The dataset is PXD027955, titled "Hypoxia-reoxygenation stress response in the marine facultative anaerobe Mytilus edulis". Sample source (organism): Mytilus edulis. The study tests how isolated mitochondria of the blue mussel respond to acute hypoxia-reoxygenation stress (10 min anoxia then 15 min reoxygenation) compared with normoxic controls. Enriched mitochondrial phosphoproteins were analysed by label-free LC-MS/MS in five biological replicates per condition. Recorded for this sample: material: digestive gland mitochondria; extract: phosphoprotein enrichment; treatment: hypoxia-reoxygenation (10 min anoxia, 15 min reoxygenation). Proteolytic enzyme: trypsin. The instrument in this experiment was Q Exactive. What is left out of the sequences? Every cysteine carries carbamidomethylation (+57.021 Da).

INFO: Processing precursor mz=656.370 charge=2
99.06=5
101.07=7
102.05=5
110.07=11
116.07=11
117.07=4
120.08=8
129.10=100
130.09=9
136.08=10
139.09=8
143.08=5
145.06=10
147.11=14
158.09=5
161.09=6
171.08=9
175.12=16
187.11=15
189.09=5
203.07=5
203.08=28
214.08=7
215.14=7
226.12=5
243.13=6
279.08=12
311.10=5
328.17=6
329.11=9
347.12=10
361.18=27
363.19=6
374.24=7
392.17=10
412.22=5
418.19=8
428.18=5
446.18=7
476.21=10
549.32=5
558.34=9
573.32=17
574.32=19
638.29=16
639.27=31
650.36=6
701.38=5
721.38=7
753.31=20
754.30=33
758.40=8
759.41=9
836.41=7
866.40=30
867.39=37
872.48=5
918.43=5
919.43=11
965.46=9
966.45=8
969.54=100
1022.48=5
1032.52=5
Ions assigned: y1-NH3 at 158.09, y1 at 175.12, a2 at 187.11, y10++ at 549.32, y5 at 558.34, y8 at 872.48, y9 at 969.54
Best candidate: DVKPSNILVNGR 90%
PTMs: none; Chemical formula: C56H98N18O18; Bond coverage: 5 of 11; Precursor neutral mass: 1310.725 Da; Order not fixed by the main ion series: D1-V2, S5-I7, L8-G11